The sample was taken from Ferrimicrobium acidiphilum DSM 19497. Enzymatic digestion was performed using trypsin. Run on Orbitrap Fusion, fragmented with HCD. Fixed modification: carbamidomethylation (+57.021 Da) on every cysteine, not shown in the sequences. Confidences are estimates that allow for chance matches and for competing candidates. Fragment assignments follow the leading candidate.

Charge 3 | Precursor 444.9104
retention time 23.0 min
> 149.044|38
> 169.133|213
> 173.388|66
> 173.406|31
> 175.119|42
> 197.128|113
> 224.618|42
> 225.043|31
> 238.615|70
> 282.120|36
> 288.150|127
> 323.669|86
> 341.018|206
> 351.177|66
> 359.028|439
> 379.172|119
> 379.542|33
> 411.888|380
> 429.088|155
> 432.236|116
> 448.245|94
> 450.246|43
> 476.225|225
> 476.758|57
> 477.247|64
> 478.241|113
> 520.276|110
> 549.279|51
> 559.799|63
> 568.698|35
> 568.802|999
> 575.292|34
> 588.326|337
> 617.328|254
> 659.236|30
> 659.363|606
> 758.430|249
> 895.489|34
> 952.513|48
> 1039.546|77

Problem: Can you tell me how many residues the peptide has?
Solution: Its length is 13 residues.

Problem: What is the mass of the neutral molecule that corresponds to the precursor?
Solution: Computed: 1331.709 Da. Method: (m/z − 1.00728) × 3.

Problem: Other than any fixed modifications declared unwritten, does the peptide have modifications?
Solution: Modifications to report: none.

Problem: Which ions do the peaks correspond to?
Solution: 175.12 y1, 432.24 y3, 588.33 y5, 659.36 y6, 758.43 y7, 895.49 y8, 448.25 y8²⁺, 952.51 y9, 476.76 y9²⁺, 1039.55 y10, 520.28 y10²⁺, 568.80 y11²⁺, 617.33 y12²⁺, 411.89 y12³⁺, 197.13 b2, 575.29 b6, 288.15 b6²⁺, 559.80 y11-H2O²⁺, 169.13 a2, 282.12 internal-SGH, 379.17 internal-PSGH, 476.23 internal-PPSGH, 478.24 internal-PSGHV, 549.28 internal-PSGHVA

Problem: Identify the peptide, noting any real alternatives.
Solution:
1. VPPSGHVAGVWAR 0.99